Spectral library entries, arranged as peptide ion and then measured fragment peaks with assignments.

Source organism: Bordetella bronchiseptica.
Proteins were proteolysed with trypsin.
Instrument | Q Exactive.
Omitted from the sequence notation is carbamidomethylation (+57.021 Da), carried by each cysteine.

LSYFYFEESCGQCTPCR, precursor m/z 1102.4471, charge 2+
100.471:4; 104.358:8; 104.365:12
110.071:10; 115.571:4; 119.049:5
120.081:27 immonium F; 129.102:13; 130.087:6
136.076:100 immonium Y; 158.093:5 y1-NH3; 166.687:4
175.119:21 y1; 195.154:5; 201.123:7 b2
223.108:5 int SY-CO; 233.131:5; 242.149:5
251.102:15 int SY; 261.125:4; 277.119:6 int FE
283.144:31 int YF-CO; 286.142:4; 311.139:27 int YF
311.169:5; 346.178:35 b3-H2O; 347.177:6
364.186:18 b3; 380.158:5 int SYF-H2O; 398.170:18 int SYF
415.179:8 y3-NH3; 417.464:8; 432.203:40 y3
440.178:5; 474.204:8 int YFY; 483.258:7
533.248:13 y4; 543.218:7; 663.412:6
693.282:12 y5; 787.650:4; 821.337:6 y6
839.515:27; 878.362:15 y7; 938.578:8
1031.524:9; 1038.392:17 y8; 1039.377:5
1095.646:5; 1125.417:21 y9; 1254.467:27 y10
1256.449:6; 1383.512:37 y11; 1530.594:33 y12
1531.571:23; 1593.911:26; 1594.888:26
1629.203:6; 1693.619:17; 1875.633:5
Estimated probability: 99%

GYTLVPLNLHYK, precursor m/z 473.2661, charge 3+
104.378:24; 104.385:10; 110.072:37 immonium H
120.081:69; 129.102:22 y1-H2O; 133.086:7
135.377:7; 136.076:100 immonium Y; 160.965:7
169.133:11; 175.118:7; 177.102:26
181.649:7; 183.114:13; 183.149:17
185.164:11; 187.144:51; 193.097:74 a2
197.129:9; 201.123:61; 205.097:10
215.138:32; 221.092:19 b2; 229.118:83
245.186:68; 271.102:11; 292.139:11
296.194:10; 301.127:9; 304.131:8 b3-H2O
310.177:9 y2; 325.185:15 int PLN; 332.124:7
342.203:12; 379.167:7; 383.057:6
389.216:11; 417.496:7; 417.544:11
420.234:7; 425.176:34; 447.235:19 y3
547.333:12; 551.591:6; 553.271:12
573.344:7; 575.329:10 int PLNLH; 642.636:7
674.352:13 y5; 787.441:10 y6; 884.495:20 y7
885.486:11
Estimated probability: 99%

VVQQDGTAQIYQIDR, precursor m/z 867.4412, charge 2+
101.071:76 immonium Q; 104.421:18; 104.428:11
110.071:27; 112.087:9 immonium R-NH3; 115.087:8
117.102:7; 120.081:25; 128.082:9
129.066:11; 129.102:33; 136.075:13 immonium Y
146.092:19; 147.112:10; 157.133:15
158.092:7 y1-NH3; 171.112:8; 171.149:64 a2
173.092:7 int TA; 175.119:100 y1; 199.144:34 b2
200.102:7 int AQ; 212.102:12; 228.133:20 int VQ
239.112:10; 240.097:27; 256.090:8
257.123:29 int QQ; 270.799:8; 276.439:7
290.144:27 y2; 327.202:24 b3; 338.097:10
354.139:9; 355.123:18; 403.228:21 y3
412.961:7; 417.666:11; 417.716:11
438.160:10; 495.185:9; 513.194:11
531.290:16 y4; 566.219:14; 588.453:7
694.352:64 y5; 712.285:8; 750.852:10
759.373:15 y13-H2O^2; 807.436:39 y6; 830.253:9
935.492:37 y7; 936.513:11; 1006.532:41 y8
1107.569:10 y9; 1164.600:51 y10; 1188.394:7
1279.632:49 y11; 1389.684:10 y12-H2O; 1390.671:15 y12-NH3
1401.106:8; 1407.695:42 y12; 1518.737:13
1541.741:8
Estimated probability: 99%

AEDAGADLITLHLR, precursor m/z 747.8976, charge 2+
101.071:17; 102.055:16 immonium E; 104.053:8
104.377:15; 110.071:54 immonium H; 120.081:100
129.066:14; 129.102:26; 130.086:16
136.076:84; 141.065:8; 147.113:12
155.081:10; 158.092:13 y1-NH3; 159.077:9
169.133:8; 171.113:11; 173.091:14 a2
173.128:14; 175.119:56 y1; 185.092:12
185.128:8; 185.165:19; 187.071:11
187.107:12; 197.128:9; 199.179:19
200.103:9 int AGA; 201.087:19 b2; 205.097:11
213.087:8; 213.160:24; 215.138:9
219.149:10; 229.117:8; 242.149:13
244.092:16 int DAG; 249.159:15; 255.145:9
272.171:9; 284.195:15; 288.203:9 y2
312.153:8; 316.114:22 b3; 316.165:13
334.176:11; 336.119:7; 343.207:14
357.175:8 int GADL; 361.197:18; 402.282:8
417.511:9; 425.258:10 y3; 472.251:11
585.338:8; 639.392:20 y5; 752.477:13 y6
846.462:8; 865.568:8 y7; 912.481:16
947.511:11; 980.589:13 y8; 1060.596:9
1108.645:17 y10
Estimated probability: 99%